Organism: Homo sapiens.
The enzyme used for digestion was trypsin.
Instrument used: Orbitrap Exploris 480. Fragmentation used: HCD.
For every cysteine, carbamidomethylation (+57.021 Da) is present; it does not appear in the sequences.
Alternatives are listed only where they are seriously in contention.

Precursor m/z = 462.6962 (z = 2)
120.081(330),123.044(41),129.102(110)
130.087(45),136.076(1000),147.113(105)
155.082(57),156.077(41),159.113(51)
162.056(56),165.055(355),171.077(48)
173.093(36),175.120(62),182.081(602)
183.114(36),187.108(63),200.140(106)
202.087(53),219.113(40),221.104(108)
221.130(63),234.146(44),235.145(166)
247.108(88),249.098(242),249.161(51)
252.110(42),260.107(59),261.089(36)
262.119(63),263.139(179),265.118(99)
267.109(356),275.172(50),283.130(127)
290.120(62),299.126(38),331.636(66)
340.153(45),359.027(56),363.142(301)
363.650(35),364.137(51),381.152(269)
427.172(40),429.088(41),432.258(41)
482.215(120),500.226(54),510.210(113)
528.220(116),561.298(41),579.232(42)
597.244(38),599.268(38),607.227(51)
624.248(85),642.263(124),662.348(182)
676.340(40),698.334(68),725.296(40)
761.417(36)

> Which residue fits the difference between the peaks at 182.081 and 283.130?
A gap of 101.049 fits threonine (T), residue mass 101.048.

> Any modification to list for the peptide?
No modifications to list.

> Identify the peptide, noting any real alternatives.
1. EHNFNTY [98%]

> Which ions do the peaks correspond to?
Imm-F at 120.081, Imm-Y at 136.076, y1 at 182.081, b2-H2O at 249.098, HN internal at 252.110, NF internal at 262.119, y2-H2O at 265.118, b2 at 267.109, y2 at 283.130, b3-H2O at 363.142, b6-NH3²⁺ at 363.650, b3 at 381.152, a4 at 500.226, b4-H2O at 510.210, b4 at 528.220, b5-H2O at 624.248, b5 at 642.263, b6-H2O at 725.296